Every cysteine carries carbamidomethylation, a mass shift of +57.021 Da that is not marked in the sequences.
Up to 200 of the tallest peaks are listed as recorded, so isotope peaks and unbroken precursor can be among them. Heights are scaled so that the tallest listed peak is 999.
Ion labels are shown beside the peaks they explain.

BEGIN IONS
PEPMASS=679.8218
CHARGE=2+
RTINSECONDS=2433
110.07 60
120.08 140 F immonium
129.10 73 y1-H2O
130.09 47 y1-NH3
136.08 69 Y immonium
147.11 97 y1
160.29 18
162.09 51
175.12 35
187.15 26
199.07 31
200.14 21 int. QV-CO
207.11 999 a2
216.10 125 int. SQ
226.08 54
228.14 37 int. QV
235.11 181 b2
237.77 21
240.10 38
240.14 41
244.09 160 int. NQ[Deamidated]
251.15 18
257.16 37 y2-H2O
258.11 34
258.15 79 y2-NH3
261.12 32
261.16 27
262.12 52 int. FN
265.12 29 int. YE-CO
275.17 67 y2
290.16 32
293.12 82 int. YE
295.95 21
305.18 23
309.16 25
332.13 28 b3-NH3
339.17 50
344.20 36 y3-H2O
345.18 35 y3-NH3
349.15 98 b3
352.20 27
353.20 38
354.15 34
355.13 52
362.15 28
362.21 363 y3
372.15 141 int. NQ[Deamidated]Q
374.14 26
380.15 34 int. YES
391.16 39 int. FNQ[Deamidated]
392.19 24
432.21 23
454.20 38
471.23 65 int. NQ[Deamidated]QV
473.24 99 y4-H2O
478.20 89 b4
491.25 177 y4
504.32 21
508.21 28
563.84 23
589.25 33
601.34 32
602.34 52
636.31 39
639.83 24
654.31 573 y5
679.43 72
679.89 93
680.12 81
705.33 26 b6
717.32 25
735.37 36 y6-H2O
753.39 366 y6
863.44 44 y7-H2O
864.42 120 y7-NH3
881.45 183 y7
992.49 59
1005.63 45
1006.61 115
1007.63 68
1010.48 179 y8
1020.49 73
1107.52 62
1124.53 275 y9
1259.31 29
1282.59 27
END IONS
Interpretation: SFNQ[Deamidated]QVYESQK (almost certain)
Molecular formula: C59H87N15O22
Theoretical neutral mass: 1357.6150 Da
Mass error: +10.3 ppm
Explained intensity: 73%
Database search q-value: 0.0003
Residues the ladder does not order: S1-F2

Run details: The peptides come from proteins digested with trypsin. The fragmentation method was HCD, and the measurements were made on Orbitrap Fusion Lumos.